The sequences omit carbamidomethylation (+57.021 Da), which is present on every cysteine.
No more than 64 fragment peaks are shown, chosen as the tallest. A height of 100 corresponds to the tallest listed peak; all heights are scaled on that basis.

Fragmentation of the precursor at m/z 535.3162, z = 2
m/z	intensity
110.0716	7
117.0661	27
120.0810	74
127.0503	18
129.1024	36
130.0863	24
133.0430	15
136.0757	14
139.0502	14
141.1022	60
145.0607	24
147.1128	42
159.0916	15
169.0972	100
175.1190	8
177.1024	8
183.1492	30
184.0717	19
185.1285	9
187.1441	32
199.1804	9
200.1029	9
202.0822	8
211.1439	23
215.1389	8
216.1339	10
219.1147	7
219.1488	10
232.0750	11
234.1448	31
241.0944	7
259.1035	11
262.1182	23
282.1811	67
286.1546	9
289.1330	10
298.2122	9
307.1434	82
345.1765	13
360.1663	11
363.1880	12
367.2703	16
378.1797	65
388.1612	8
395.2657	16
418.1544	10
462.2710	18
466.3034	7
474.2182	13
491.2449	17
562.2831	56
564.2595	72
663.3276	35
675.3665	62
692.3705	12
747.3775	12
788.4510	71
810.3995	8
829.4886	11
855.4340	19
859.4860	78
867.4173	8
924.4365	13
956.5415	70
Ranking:
1) IPALLAQESK, confident
Modified residues: none
Molecular formula: C48H84N12O15
Calculated mass: 1068.6179 Da
Mass error: -0.1 ppm
Intensity explained: 42%
Order not shown by the fragments: none
Assigned peaks: [(129.1024, "y1-H2O"), (130.0863, "y1-NH3"), (147.1128, "y1"), (183.1492, "a2"), (211.1439, "b2"), (216.1339, "y2-H2O"), (234.1448, "y2"), (282.1811, "b3"), (298.2122, "internal ALL"), (345.1765, "y3-H2O"), (363.1880, "y3"), (367.2703, "a4"), (395.2657, "b4"), (466.3034, "internal PALLA"), (474.2182, "y4-NH3"), (491.2449, "y4"), (562.2831, "y5"), (675.3665, "y6"), (788.4510, "y7"), (859.4860, "y8"), (956.5415, "y9")]

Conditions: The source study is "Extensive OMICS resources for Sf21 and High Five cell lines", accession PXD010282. Species listed for the study: Spodoptera frugiperda and Trichoplusia ni. Recorded for this sample: strain: Sf21; material: cells; extract: tryptic peptides, high pH reversed-phase prefractionated; method: MaxQuant Andromeda peak list, HCD FTMS. Peptides were produced with trypsin as the protease. Peaks come from MaxQuant's processed lists, in which most multiply charged fragments are given as 1+.